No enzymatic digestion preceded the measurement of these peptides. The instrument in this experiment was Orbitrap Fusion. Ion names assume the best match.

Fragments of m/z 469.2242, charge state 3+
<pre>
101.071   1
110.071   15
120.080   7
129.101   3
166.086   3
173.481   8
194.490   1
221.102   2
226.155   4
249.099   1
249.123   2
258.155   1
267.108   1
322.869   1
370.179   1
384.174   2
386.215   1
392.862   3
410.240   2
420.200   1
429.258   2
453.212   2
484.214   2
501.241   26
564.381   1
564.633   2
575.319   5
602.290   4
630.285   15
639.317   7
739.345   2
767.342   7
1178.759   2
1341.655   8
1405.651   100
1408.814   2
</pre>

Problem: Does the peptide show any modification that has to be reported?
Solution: Yes, it has oxidation on M10.

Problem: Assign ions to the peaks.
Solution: 166.086 is y1, 639.317 is y5, 453.212 is y7^2, 258.155 is b2, 386.215 is b3, 501.241 is b4, 630.285 is b5, 767.342 is b6, 384.174 is b6^2, 249.123 is y2-CH4SO, 575.319 is y5-CH4SO, 484.214 is b4-NH3, 602.290 is a5, 739.345 is a6, 1405.651 is precursor, 101.071 is immonium Q, 110.071 is immonium H, 120.080 is immonium F

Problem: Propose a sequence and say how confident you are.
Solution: RTQDEHPKTM[Oxidation]F
Estimated confidence: 99%

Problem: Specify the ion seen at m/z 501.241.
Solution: For m/z 501.241, the assignment is b4: the first 4 residues (RTQD), charge 1+.